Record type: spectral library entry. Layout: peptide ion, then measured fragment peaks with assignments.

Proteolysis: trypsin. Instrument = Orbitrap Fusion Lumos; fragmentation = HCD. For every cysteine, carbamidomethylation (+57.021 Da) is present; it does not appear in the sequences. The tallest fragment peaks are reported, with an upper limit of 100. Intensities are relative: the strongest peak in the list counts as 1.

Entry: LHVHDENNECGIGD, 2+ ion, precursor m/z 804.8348
136.075(0.22)
143.117(0.10)
171.112(0.05)
191.065(0.10) y2
218.058(0.09)
226.117(0.06)
234.122(0.06)
242.149(0.12)
244.128(0.09)
244.164(0.25)
249.158(1.00)
251.149(0.18) b2
277.153(0.43)
301.186(0.07)
303.147(0.12)
331.141(0.12) CGI internal
343.159(0.04) y4-H2O
348.190(0.06)
350.217(0.12) b3
358.207(0.07)
388.163(0.06) CGIG internal
415.228(0.15)
457.708(0.04)
463.217(0.08)
466.220(0.07)
471.705(0.06) b8-NH3^2
480.218(0.30) b8^2
487.275(0.09) b4
510.764(0.05)
521.201(0.07) y5
528.312(0.08)
530.742(0.10)
535.734(0.12) b9-H2O^2
536.227(0.14) b9-NH3^2
542.761(0.08)
544.739(0.43) b9^2
553.253(0.06)
568.274(0.04)
570.246(0.08)
570.738(0.13)
579.250(0.22)
598.756(0.06)
599.248(0.21)
600.275(0.09)
602.246(0.08)
602.302(0.12) b5
603.794(0.25)
607.760(0.39)
610.757(0.07)
611.349(0.04)
615.747(0.04) b10-H2O^2
616.243(0.10) b10-NH3^2
624.755(0.12) b10^2
635.794(0.26)
639.267(0.05)
644.264(0.04) b11-H2O^2
644.751(0.19) b11-NH3^2
653.264(0.44) b11^2
660.335(0.07)
660.839(0.08)
692.334(0.09)
695.811(0.08)
725.391(0.11)
731.347(0.11) b6
739.261(0.07)
741.867(0.37)
755.355(0.10)
764.365(0.06)
765.357(0.05)
773.866(0.39)
789.390(0.11)
827.370(0.05) b7-H2O
838.331(0.06)
845.387(0.14) b7
875.397(0.14)
892.419(0.07)
914.403(0.06)
939.393(0.13)
942.406(0.04) b8-NH3
956.415(0.09)
959.428(0.23) b8
1020.514(0.08)
1060.477(0.12) a9
1070.459(0.05) b9-H2O
1078.533(0.05)
1079.538(0.08)
1080.540(0.09)
1084.514(0.08)
1088.471(0.45) b9
1135.544(0.13)
1189.555(0.04)
1199.540(0.08)
1206.581(0.34)
1214.509(0.05)
1220.512(0.05) a10
1248.500(0.14) b10
1270.578(0.29)
1287.518(0.05) b11-H2O
1288.499(0.09) b11-NH3
1305.522(0.49) b11
Estimated confidence: almost certain

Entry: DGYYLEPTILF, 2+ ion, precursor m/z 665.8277
120.080(0.48) imm(F)
129.101(0.12)
136.075(1.00) imm(Y)
166.085(0.69) y1
175.118(0.14)
181.096(0.22)
181.610(0.12)
187.143(0.06)
199.106(0.19)
199.179(0.72)
215.138(0.28)
227.174(0.40)
237.122(0.08)
240.133(0.07)
243.133(0.31)
249.158(0.26)
265.117(0.24)
277.153(0.16)
279.168(0.55) y2
288.201(0.15)
291.096(0.06)
293.112(0.09)
294.179(0.27) PTI-H2O internal
308.120(0.06) a3
310.138(0.08) EPT-H2O internal
312.190(0.37) PTI internal
328.149(0.06) EPT internal
329.114(0.08)
336.117(0.61) b3
347.124(0.09)
367.199(0.06)
377.215(0.08)
384.153(0.12) GYY internal
395.197(0.05)
395.227(0.14)
397.279(0.11)
404.179(0.08)
405.212(0.07)
406.195(0.20) YLE internal
419.153(0.09)
423.222(0.24)
425.273(0.22) PTIL internal
441.230(0.09) LEPT internal
447.149(0.06)
465.158(0.05)
471.184(0.06) a4
481.170(0.06) b4-H2O
489.290(0.08)
499.179(0.30) b4
500.280(0.09)
505.284(0.14)
533.222(0.07)
536.305(0.09)
554.316(0.09)
567.242(0.05)
584.268(0.20) a5
590.351(0.30) y5
594.253(0.06) b5-H2O
601.318(0.07)
610.211(0.06)
612.262(0.27) b5
626.278(0.07)
628.221(0.07)
685.305(0.06)
685.807(0.08)
695.305(0.06)
699.369(0.05)
713.310(0.18) a6
723.294(0.11) b6-H2O
733.849(0.07)
741.304(0.45) b6
741.846(0.09)
743.435(0.15)
774.029(0.05)
806.377(0.05)
810.371(0.14)
810.710(0.09)
843.407(0.05)
853.390(0.05)
853.721(0.17)
854.056(0.06)
854.385(0.10)
872.478(0.12)
875.397(0.07)
897.419(0.13)
897.752(0.08)
921.393(0.16) b8-H2O
931.425(0.05)
939.408(0.19) b8
951.772(0.13)
952.109(0.07)
972.450(0.09)
1034.472(0.14) b9-H2O
1052.488(0.08) b9
1085.531(0.12)
1086.983(0.07)
1095.497(0.15)
1160.038(0.05)
1224.054(0.07)
1288.584(0.07)
Estimated confidence: almost certain